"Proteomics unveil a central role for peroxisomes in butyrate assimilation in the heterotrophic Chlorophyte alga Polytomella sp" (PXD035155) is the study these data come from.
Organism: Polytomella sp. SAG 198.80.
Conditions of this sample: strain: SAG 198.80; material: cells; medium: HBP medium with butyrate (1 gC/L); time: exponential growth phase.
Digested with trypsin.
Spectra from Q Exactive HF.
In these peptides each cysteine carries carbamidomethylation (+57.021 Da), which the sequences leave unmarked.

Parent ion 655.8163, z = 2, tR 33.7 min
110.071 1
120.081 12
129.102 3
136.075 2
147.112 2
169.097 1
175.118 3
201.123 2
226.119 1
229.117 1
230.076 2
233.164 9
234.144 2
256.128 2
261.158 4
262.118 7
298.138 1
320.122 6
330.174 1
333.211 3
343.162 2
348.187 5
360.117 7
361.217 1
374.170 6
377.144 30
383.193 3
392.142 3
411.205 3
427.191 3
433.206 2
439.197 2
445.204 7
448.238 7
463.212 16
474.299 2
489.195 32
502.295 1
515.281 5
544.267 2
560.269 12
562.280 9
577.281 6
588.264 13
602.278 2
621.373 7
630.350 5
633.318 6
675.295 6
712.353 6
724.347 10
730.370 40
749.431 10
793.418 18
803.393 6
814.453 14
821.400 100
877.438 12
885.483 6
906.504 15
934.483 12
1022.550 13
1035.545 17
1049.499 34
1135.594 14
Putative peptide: FNDLPFEDVSK (near certain)
PTMs: none; Share of listed intensity explained: 46%; Bond coverage: 9 of 10; Residues the ladder does not order: F1-N2
What each peak is:
147.112 → y1+ +K
234.144 → y2+ +S
333.211 → y3+ +V
448.238 → y4+ +D
577.281 → y5+ +E
724.347 → y6+ +F
821.400 → y7+ +P
411.205 → y7++
934.483 → y8+ +L
262.118 → b2+ +FN
377.144 → b3+ +D
129.102 → y1-H2O+
803.393 → y7-H2O+
360.117 → b3-NH3+
201.123 → internal DL-CO
229.117 → internal DL
230.076 → internal ND
343.162 → internal NDL
374.170 → internal PFE
392.142 → internal FED
489.195 → internal PFED
588.264 → internal PFEDV
675.295 → internal PFEDVS
120.081 → immonium F
Probably mixed in: SSVEIYQVLDR (2+), giving y1+ 175.118, y4+ 502.295, y5+ 630.350, y6+ 793.418, y7+ 906.504, y8+ 1035.545